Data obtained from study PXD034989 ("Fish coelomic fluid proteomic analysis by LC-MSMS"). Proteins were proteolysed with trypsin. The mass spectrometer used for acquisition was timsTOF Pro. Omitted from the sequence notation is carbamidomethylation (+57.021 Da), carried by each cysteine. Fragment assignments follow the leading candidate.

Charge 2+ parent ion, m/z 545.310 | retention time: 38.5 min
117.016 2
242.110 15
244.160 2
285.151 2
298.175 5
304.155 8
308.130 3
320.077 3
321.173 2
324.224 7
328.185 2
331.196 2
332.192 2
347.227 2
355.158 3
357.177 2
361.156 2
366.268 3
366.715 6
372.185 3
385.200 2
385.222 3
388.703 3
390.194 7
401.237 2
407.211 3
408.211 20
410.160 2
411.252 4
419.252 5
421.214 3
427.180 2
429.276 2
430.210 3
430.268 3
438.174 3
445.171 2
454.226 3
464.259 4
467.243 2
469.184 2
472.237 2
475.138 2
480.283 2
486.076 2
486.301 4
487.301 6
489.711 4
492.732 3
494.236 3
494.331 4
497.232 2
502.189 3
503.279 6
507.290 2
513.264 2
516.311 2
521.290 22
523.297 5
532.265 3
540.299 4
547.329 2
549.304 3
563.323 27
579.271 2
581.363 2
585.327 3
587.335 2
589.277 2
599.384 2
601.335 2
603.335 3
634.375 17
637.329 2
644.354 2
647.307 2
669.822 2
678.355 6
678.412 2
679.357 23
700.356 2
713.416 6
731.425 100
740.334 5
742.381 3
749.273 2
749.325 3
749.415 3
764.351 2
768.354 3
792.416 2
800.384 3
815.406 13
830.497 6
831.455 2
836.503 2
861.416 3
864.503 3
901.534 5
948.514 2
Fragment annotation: 731.43 [y7+], 521.29 [y5+], 408.21 [y4+], 634.38 [y6+], 242.11 [b3-H2O+], 304.16 [y3-NH3+], 390.19 [y4-H2O+], 713.42 [y7-H2O+], 503.28 [y5-H2O+], 830.50 [y8+], 901.53 [y9+], 321.17 [y3+], 401.24 [internal LLSS]
Call: STAVPLLSSSK, probability 99%
Monoisotopic mass: 1088.6077 Da
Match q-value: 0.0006